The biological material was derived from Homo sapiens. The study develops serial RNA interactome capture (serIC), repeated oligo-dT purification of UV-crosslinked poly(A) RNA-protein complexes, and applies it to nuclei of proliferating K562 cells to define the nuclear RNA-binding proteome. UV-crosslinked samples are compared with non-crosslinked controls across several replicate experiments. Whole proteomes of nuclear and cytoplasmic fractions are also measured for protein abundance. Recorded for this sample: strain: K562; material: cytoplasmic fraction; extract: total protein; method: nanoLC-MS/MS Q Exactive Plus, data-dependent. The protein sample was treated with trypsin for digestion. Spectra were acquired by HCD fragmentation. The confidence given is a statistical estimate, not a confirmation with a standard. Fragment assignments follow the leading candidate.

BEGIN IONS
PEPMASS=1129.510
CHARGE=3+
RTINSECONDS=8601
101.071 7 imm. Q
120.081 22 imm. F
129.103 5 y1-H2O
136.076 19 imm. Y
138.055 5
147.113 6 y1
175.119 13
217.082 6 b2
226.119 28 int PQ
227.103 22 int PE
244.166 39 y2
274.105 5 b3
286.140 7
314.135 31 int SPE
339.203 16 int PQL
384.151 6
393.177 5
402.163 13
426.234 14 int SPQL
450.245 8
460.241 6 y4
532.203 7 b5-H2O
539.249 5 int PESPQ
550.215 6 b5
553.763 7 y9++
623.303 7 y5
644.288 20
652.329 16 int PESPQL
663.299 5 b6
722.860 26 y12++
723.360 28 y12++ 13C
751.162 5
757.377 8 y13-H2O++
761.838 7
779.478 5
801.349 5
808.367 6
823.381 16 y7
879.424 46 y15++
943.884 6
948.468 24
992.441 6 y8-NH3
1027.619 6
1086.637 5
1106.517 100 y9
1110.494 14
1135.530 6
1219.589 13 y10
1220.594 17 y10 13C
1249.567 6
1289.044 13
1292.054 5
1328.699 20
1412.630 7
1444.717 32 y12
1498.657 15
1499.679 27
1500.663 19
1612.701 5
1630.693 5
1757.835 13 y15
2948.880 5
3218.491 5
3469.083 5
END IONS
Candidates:
  SEGFELYNNSTQNGSPESPQLPWAEYSEPK with an M+1 precursor, about even
  SEGFELYNNSTQN(deam)GSPESPQLPWAEYSEPK, less likely
Measured neutral mass: 3385.508 Da (M+1 peak)